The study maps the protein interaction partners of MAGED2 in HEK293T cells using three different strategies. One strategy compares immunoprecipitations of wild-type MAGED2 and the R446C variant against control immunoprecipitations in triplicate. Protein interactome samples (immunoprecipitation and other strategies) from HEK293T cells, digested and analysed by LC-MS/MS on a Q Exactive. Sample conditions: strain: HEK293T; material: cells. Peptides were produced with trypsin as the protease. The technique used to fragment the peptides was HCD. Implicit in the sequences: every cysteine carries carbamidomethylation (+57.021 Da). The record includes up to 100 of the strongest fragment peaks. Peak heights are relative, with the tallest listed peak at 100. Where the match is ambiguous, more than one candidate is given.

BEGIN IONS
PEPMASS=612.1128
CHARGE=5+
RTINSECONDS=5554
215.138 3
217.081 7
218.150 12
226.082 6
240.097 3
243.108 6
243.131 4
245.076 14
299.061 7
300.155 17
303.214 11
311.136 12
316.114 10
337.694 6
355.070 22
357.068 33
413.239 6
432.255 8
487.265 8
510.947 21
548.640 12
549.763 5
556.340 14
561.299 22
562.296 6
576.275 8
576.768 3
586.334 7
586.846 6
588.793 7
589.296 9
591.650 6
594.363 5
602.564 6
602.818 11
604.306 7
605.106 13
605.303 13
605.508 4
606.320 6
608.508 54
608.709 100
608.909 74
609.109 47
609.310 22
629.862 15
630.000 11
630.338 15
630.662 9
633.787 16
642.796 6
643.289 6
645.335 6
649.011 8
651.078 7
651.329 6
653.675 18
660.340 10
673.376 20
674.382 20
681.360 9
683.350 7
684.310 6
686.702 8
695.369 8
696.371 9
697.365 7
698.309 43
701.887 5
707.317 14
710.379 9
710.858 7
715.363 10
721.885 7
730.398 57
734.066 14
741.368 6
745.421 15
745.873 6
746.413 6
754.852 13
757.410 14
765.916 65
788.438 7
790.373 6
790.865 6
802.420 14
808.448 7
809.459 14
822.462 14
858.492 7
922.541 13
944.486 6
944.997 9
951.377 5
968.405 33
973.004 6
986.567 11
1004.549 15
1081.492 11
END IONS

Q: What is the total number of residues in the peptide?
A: Residues: 28.

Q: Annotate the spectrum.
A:
303.21  y2+
432.26  y3+
561.30  y4+
674.38  y5+
337.69  y5++
745.42  y6+
858.49  y7+
986.57  y9+
586.33  y11++
629.86  y12++
673.38  y13++
730.40  y14++
487.27  y14+++
765.92  y15++
510.95  y15+++
822.46  y16++
548.64  y16+++
591.65  y17+++
944.49  y18++
630.00  y18+++
653.68  y19+++
741.37  b6+
549.76  b9++
642.80  b11++
707.32  b12++
721.89  y14-NH3++
757.41  y15-NH3++
311.14  b3-NH3+
968.41  b8-NH3+
1081.49  b9-NH3+
576.28  b10-H2O++
576.77  b10-NH3++
633.79  b11-H2O++
698.31  b12-H2O++
754.85  b13-H2O++
790.37  b14-H2O++
790.87  b14-NH3++
608.51  precursor-H2O^5
608.71  precursor-NH3^5
217.08  DE-CO internal
245.08  DE internal
300.16  LAD internal
316.11  ADE internal
608.91  precursor-NH3^5 isotope
609.11  precursor-NH3^5 2nd isotope
609.31  precursor-NH3^5 3rd isotope
630.34  y18+++ isotope

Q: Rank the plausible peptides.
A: QAQQERDELADEIANSSGKGALALEEKR
Probability: 0.99
Other possibilities: -